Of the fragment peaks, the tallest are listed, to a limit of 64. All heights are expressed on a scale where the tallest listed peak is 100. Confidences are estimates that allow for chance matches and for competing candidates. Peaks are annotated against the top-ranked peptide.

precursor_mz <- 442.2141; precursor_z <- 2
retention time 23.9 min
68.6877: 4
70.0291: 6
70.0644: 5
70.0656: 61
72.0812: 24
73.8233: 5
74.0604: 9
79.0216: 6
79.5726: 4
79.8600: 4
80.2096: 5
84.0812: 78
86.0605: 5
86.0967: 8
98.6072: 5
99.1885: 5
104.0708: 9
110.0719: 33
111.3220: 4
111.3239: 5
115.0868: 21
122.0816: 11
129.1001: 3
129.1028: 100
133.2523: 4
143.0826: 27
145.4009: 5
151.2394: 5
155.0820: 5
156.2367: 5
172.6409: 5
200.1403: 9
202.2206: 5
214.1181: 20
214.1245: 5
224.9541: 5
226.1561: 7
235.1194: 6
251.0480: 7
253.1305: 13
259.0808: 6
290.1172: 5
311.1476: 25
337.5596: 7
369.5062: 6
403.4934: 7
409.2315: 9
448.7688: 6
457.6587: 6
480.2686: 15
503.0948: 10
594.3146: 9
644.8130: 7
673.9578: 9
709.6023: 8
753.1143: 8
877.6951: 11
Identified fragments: 70.0656 [imm(P)] | 110.0719 [imm(H)] | 115.0868 [a2] | 143.0826 [b2] | 235.1194 [y2-H2O] | 253.1305 [y2] | 290.1172 [b3] | 409.2315 [y3] | 480.2686 [y4] | 594.3146 [y5]
Peptide candidates:
#1 AAM(ox)NARPH, 99%
Molecular formula: C35H58N14O11S
Calculated monoisotopic mass: 882.4130 Da
Matched intensity: 28%
Cleavages seen: 5 of 7
Observed mass: 882.414 Da
Residues whose order the peaks leave open: P7-H8

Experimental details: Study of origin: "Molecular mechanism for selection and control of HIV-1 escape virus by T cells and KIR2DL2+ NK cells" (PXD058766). Species listed for the study: Homo sapiens and Human immunodeficiency virus 1. There was no protease digestion in this experiment. Measurements were performed with Q Exactive HF as the instrument.